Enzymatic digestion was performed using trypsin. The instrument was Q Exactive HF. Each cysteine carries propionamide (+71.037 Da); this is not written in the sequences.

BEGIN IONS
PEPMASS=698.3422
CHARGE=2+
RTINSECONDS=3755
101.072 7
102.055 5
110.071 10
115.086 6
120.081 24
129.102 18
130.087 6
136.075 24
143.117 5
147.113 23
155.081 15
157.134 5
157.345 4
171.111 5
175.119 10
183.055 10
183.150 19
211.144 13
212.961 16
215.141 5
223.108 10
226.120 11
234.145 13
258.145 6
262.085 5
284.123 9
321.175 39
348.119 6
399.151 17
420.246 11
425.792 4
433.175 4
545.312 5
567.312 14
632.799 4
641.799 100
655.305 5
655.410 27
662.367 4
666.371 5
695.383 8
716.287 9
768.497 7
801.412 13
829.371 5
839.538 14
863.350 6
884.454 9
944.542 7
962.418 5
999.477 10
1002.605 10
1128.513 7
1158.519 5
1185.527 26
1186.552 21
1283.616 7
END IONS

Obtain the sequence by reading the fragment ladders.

The precursor ion (m/z 698.3422, charge 2+) has a neutral mass of 1394.670 Da.

y ladder (C-terminus first), start = water + proton (19.018):
y1 147.113: +128.095 = K
y2 234.145: +87.032 = S
y3 321.175: +87.030 = S
y4 420.246: +99.071 = V
y5 567.312: +147.066 = F
y6 666.371: +99.059 = V
y ion 884.454: +218.083 = a mass that would fit A + M(+15.99), or M + S
y ion 999.477: +115.023 = D
y ion 1128.513: +129.036 = E
y ion 1185.527: +57.014 = G
Whole peptide (MH+) minus the last y ion: 210.15 = a mass that would fit L/I + P

From the N-terminus, the b series, with one proton (1.007) as its origin:
b2 211.144: +210.137 = a mass that would fit L/I + P
b ion 829.371: +618.227 = a gap, not read here

These singly charged ions give only part of the sequence: [210.137]GED[218.083]VFVSSK.

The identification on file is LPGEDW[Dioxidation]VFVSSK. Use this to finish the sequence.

LP weighs 210.137, for the gap of 210.137.
W[Dioxidation] weighs 218.069, for the gap of 218.083.
Peptide mass: 1394.672 Da (calculated).

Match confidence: strong, 90%
Explained peaks: {"y(1)": 147.113, "y(2)": 234.145, "y(3)": 321.175, "y(4)": 420.246, "y(5)": 567.312, "y(6)": 666.371, "y(7)": 884.454, "y(8)": 999.477, "y(9)": 1128.513, "y(10)": 1185.527, "y(11)(2+)": 641.799, "b(2)": 211.144, "b(7)": 829.371, "y(1)-18": 129.102, "y(1)-17": 130.087, "y(11)-18(2+)": 632.799, "a(2)": 183.150, "internal-PG": 155.081, "internal-PGE": 284.123, "internal-PGED": 399.151, "internal-PGEDW[Dioxidation]V": 716.287, "imm. E": 102.055, "imm. F": 120.081}